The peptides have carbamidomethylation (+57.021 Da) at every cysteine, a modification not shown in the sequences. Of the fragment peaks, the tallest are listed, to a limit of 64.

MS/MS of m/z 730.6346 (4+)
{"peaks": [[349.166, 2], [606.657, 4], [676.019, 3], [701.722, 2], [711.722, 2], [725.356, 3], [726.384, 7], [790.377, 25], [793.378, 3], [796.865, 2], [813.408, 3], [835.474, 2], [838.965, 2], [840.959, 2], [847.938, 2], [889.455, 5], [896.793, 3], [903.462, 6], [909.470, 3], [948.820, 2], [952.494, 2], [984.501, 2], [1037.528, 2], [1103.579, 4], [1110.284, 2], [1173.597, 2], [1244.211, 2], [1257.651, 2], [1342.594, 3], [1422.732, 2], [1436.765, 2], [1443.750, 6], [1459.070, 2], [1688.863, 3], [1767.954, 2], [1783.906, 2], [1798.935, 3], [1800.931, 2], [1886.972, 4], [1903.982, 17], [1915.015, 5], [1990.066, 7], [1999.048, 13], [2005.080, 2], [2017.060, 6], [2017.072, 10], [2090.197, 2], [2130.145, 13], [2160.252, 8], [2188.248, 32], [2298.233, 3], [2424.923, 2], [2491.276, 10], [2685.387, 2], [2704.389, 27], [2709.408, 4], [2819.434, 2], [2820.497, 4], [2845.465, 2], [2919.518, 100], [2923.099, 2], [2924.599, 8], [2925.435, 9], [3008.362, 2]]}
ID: SKNVGWRLDYFLLSHSLLPALCDSK
Match probability: 90%
Precursor error: -0.7 ppm
Explained intensity: 58%
Bonds covered: 7 of 24
Taxon: Mus musculus
Order not shown by the fragments: S1-K2, N3-V4, G5-H15, P19-A20, L21-K25
Peaks accounted for: 2919.518 [prec], 2704.389 [y23], 790.377 [y7], 1903.982 [b16], 1999.048 [b17-H2O], 2130.145 [b18], 2491.276 [y21], 726.384 [prec-NH3++++], 903.462 [y8], 2017.060 [b17], 1103.579 [y10], 1886.972 [b16-NH3], 1798.935 [b15-H2O], 2298.233 [b20], 1422.732 [y13-H2O], 952.494 [b16++], 1037.528 [y18-H2O++]

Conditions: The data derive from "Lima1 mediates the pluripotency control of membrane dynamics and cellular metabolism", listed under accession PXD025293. Sample species: Mus musculus. Recorded for this sample: treatment: proximity-dependent biotinylation of Lima1 interactors; extract: anti-biotin antibody enrichment of biotinylated peptides. The digestion used trypsin. These spectra were measured on timsTOF Pro. Multiply charged fragments may be listed at their singly charged m/z, since the data were charge-deconvoluted.